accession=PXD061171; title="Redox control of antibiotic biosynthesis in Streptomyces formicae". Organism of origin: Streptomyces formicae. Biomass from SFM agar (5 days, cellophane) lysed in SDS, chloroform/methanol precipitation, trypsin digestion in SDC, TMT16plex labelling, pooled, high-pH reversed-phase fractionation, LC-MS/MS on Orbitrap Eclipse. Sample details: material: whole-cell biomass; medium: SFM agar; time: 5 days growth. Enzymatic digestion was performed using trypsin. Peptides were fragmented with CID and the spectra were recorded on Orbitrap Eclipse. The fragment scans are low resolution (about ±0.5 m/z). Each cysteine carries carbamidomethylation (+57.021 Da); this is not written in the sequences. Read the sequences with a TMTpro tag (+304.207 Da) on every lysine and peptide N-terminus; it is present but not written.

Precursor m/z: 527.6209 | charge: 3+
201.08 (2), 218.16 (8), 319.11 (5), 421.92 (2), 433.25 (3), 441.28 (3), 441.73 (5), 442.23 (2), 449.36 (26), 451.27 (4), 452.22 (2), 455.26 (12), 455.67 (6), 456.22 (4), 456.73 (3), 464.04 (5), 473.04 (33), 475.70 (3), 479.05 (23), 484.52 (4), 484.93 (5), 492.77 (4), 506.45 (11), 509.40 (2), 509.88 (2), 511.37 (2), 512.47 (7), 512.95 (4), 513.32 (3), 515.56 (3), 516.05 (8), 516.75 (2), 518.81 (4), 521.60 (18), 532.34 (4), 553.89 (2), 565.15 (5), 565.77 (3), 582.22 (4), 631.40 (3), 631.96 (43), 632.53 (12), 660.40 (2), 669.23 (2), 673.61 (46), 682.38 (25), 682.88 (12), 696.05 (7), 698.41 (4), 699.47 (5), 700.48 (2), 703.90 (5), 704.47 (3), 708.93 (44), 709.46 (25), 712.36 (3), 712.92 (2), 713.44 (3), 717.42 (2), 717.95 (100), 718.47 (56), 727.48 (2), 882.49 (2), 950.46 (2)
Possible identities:
  GAVVGSHHGGVTAQ, probability 0.99
Modified residues: only the fixed ones
Chemical formula: C61[13C]7H110N20[15N]2O21
Intensity explained: 55%
Bonds covered: 7 of 13
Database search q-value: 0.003
Source protein: Putative secreted protein (KY5_0310c, A0A291Q1F6)
Position in protein: 776-789
Precursor neutral mass: 1579.841 Da
Cleavage: one end was not made by the enzyme
Peaks accounted for: 218.16 (y2); 319.11 (y3); 669.23 (y7); 950.46 (y10); 475.70 (y10^2+); 433.25 (b2); 631.40 (b4); 553.89 (b9^2+); 631.96 (b11^2+); 682.38 (b12^2+); 455.26 (b12^3+); 717.95 (b13^2+); 479.05 (b13^3+); 673.61 (b12-18^2+); 449.36 (b12-18^3+); 708.93 (b13-18^2+); 521.60 (precursor-18^3+)